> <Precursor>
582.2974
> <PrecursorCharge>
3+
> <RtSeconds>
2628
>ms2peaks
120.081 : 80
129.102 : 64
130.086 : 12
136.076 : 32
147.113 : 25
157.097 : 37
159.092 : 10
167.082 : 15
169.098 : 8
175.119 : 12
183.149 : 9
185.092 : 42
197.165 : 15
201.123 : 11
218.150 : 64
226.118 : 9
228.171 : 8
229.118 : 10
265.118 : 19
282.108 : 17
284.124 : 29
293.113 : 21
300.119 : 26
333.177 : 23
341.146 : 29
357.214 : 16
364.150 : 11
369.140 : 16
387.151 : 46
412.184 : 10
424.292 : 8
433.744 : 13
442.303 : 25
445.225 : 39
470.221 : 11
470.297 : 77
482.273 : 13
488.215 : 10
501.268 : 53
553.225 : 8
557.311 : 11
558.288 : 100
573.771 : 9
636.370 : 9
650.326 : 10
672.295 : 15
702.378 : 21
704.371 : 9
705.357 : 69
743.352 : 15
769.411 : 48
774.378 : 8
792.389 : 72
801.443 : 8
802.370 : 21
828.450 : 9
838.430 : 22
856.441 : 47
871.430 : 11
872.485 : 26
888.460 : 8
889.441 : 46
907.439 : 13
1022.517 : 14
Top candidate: KVEIPSDSPSFGPAN[Deamidated]AK - high, 99%
Modifications: deamidation on N15; Molecular formula: C77H121N19O27; Precursor mass error: +1.4 ppm; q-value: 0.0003; Protein match: DSBA-like thioredoxin domain protein (MXAN_3206, Q1D7G6); Species: Myxococcus xanthus; Neutral mass: 1743.870 Da; Order not fixed by the main ion series: K1-V2, P5-D7, P13-A14
Fragment annotation: [(147.113, "y1"), (218.150, "y2"), (333.177, "y3"), (501.268, "y5"), (558.288, "y6"), (705.357, "y7"), (792.389, "y8"), (889.441, "y9"), (445.225, "y9++"), (228.171, "b2"), (357.214, "b3"), (470.297, "b4"), (769.411, "b7"), (856.441, "b8"), (129.102, "y1-H2O"), (130.086, "y1-NH3"), (201.123, "y2-NH3"), (774.378, "y8-H2O"), (871.430, "y9-H2O"), (636.370, "b6-H2O"), (838.430, "b8-H2O"), (1022.517, "b10-H2O"), (442.303, "a4"), (828.450, "a8"), (157.097, "internal-PS-CO"), (167.082, "internal-PS-H2O"), (169.098, "internal-PA"), (185.092, "internal-PS"), (226.118, "internal-GPA"), (229.118, "internal-VE"), (282.108, "internal-PSD-H2O"), (284.124, "internal-PAN[Deamidated]"), (300.119, "internal-PSD"), (341.146, "internal-GPAN[Deamidated]"), (387.151, "internal-PSDS"), (120.081, "imm(F)")]

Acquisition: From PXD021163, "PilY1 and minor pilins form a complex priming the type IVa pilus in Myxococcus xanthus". Sample source (organism): Myxococcus xanthus DK 1622. The sample: strain: DK1622 derivative. Proteolysis was carried out with trypsin. Tandem mass spectra were obtained on Q Exactive.